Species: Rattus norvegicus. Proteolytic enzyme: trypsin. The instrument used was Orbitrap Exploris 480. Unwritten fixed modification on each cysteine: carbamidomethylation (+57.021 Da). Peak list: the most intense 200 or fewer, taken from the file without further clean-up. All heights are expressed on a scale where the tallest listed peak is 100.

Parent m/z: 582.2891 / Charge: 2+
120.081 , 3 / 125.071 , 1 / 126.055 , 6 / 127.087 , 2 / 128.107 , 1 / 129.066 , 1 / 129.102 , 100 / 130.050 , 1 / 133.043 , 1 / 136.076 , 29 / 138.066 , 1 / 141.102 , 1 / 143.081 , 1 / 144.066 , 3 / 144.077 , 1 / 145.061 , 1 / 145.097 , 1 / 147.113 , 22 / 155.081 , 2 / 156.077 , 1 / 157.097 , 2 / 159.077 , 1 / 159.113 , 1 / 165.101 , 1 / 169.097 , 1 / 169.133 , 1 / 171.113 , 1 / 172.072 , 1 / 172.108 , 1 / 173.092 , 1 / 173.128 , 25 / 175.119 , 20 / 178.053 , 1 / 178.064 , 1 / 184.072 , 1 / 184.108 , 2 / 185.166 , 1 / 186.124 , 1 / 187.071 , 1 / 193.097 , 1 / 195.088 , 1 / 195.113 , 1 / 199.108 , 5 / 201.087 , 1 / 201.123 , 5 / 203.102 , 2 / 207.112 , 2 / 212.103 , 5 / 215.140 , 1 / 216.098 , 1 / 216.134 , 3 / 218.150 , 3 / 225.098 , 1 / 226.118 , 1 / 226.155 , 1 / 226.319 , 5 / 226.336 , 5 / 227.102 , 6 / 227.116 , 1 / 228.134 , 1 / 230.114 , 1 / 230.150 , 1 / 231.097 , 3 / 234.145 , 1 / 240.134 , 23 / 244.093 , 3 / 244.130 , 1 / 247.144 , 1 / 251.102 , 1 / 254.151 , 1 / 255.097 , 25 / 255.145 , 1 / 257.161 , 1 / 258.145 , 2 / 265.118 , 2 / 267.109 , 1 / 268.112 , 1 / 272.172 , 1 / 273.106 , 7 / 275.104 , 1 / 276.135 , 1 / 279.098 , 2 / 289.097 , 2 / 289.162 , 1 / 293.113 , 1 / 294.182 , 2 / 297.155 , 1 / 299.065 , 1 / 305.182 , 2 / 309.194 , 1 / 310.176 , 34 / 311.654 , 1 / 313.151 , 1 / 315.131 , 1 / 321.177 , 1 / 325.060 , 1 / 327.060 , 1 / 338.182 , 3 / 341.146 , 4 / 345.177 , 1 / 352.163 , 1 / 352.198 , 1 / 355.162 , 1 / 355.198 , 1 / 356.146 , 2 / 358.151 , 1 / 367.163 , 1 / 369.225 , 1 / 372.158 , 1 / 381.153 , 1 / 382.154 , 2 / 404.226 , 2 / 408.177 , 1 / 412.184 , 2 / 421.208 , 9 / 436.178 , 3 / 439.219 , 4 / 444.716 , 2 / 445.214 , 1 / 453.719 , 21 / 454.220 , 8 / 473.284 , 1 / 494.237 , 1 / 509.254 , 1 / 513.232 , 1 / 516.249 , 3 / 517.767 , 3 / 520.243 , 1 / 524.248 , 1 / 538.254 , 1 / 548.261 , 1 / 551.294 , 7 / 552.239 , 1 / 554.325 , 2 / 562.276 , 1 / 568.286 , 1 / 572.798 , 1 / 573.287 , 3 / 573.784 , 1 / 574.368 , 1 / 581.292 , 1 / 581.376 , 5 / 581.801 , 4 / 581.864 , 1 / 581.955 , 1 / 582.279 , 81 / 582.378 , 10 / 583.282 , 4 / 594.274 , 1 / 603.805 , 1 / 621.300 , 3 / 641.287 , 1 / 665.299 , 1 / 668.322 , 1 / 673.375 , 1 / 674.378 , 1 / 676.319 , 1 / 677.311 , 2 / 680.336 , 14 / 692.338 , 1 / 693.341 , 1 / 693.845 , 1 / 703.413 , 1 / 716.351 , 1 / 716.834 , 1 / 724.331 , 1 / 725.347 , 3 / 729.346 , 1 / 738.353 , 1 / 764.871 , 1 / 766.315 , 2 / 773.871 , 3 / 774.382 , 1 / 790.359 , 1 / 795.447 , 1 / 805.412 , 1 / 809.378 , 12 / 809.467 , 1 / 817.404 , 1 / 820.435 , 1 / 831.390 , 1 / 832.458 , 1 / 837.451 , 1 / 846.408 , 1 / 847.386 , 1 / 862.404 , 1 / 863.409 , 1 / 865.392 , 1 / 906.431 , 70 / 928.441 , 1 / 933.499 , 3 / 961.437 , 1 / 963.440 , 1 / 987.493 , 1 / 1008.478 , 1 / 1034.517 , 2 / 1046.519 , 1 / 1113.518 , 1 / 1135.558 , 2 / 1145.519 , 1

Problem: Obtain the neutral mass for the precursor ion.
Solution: Computed: 1162.564 Da. Method: (m/z − 1.00728) × 2.

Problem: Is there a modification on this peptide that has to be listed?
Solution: Nope.

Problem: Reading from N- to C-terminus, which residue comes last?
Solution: Arginine, symbol R.

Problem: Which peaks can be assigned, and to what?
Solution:
175.119 → y1 +R
404.226 → y3 +QT
551.294 → y4 +F
680.336 → y5 +E
809.378 → y6 +E
906.431 → y7 +P
453.719 → y7^2
1034.517 → y8 +K
517.767 → y8^2
258.145 → b2 +EK
355.198 → b3 +P
509.254 → y8-NH3^2
240.134 → b2-H2O
230.150 → a2
573.287 → p-H2O^2
356.146 → internal PEE
120.081 → Imm-F
454.220 → y7^2 M+1
573.784 → p-H2O^2 M+1

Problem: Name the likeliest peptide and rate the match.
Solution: EKPEEFQTR, 99%

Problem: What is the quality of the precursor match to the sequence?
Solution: +1.5 ppm, based on a calculated m/z of 582.2882.

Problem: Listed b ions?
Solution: b2 and b3.

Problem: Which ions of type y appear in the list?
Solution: y1, y3, y4, y5, y6, y7 and y8.

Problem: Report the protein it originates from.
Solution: Catenin alpha-2 (Ctnna2, A0ABK0LFY4), residues 933 to 941.